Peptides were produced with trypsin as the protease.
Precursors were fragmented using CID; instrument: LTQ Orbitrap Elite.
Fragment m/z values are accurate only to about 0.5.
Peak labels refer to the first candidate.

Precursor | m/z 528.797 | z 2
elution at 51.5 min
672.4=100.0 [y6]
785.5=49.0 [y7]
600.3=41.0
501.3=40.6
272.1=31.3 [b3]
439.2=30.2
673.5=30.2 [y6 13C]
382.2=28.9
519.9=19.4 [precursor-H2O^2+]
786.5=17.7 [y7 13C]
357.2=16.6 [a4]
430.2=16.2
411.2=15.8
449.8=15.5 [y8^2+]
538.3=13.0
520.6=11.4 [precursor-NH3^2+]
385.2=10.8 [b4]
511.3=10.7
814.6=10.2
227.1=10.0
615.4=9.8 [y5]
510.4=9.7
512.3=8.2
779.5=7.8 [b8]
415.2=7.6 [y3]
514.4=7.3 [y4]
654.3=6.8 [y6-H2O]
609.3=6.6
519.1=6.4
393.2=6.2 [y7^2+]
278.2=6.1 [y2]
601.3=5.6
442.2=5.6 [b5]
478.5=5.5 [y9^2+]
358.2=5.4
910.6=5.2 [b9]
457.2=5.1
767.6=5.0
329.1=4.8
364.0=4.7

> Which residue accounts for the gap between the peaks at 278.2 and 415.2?
Difference 137.0, in line with histidine (H) (residue mass 137.1).

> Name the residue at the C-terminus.
Lysine, written K.

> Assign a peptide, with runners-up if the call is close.
- TGLIGTVHMK 99%